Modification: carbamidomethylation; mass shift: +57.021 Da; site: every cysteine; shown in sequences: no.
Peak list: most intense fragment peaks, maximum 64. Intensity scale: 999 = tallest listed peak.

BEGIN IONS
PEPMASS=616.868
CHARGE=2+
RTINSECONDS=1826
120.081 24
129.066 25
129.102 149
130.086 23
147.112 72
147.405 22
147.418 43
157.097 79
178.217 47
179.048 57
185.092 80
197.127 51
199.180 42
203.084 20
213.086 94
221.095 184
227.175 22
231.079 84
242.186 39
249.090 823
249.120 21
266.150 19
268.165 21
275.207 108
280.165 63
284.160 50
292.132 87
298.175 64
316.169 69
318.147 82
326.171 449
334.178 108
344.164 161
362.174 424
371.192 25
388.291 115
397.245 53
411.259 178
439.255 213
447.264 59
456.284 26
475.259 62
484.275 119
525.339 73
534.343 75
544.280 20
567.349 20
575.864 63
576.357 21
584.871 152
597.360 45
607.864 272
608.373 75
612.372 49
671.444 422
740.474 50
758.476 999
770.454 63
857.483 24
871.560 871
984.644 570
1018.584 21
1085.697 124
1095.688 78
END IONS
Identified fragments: 129.102 = y1-H2O, 130.086 = y1-NH3, 147.112 = y1, 185.092 = b2-CH4SO, 199.180 = int. LI-CO, 221.095 = a2, 227.175 = int. LI, 231.079 = b2-H2O, 242.186 = int. LK, 249.090 = b2, 266.150 = int. PSV-H2O, 275.207 = y2, 284.160 = int. PSV, 298.175 = b3-CH4SO, 334.178 = a3, 344.164 = b3-H2O, 362.174 = b3, 371.192 = int. SPSV, 388.291 = y3, 397.245 = int. PSVL, 411.259 = b4-CH4SO, 447.264 = a4, 475.259 = b4, 525.339 = int. PSVLK, 534.343 = y10-H2O^2, 544.280 = b5-H2O, 584.871 = p-CH4SO^2, 607.864 = p-H2O^2, 608.373 = p-H2O^2 13C, 671.444 = y6, 758.476 = y7, 871.560 = y8, 984.644 = y9, 1085.697 = y10
Candidates, best first:
- M(ox)TLISPSVLKK (0.99)
Chemical formula: C55H101N13O16S | Theoretical neutral mass: 1231.7210 Da | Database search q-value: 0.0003 | Neutral mass: 1231.721 Da | Order taken from the database: P6-V8

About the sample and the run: Conditions of this sample: run type: standard; material: synthetic tryptic peptide pool. These are HCD spectra acquired on Orbitrap Fusion ETD. The peptides are synthetic standards.